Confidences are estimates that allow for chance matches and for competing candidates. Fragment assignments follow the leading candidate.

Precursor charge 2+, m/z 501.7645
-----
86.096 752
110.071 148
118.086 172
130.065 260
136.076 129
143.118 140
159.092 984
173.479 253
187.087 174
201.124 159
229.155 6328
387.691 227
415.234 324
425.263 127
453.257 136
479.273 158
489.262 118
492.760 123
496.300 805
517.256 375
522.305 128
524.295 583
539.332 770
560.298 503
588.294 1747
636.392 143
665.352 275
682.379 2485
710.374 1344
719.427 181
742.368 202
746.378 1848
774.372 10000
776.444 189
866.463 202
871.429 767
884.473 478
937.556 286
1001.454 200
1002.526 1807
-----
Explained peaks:
y2: 229.155
y3: 415.234
b5: 517.256
b6: 588.294
b7: 774.372
b7++: 387.691
b8: 871.429
b5-CH4SO: 453.257
b6-CH4SO: 524.295
b7-CH4SO: 710.374
a5: 489.262
a6: 560.298
a7: 746.378
prec-H2O++: 492.760
prec: 1002.526
imm. L/I: 86.096
imm. W: 159.092
Possible identities: {"RAM[Oxidation]AAAWPL": 0.98}
Modified residues: oxidation on M3 | Chemical formula: C45H71N13O11S | Theoretical neutral mass: 1001.5117 Da | Error: +2.8 ppm | Cleavages seen: 4 of 8 | Source protein: Poliovirus receptor (PVR, P15151) | Protein positions: 3-11 | Measured neutral mass: 1001.514 Da | Order taken from the database: R1-A5

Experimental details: Species: Homo sapiens. Recorded for this sample: run type: fraction series; strain: SK-N-MC expressing HLA-A*02:01; material: cells; health: Ewing sarcoma; treatment: untreated; extract: HLA class I peptides (bb7.2 immunoprecipitation); fraction: 7. No digest: the peptides were measured without adding a protease. The data come from Orbitrap Fusion.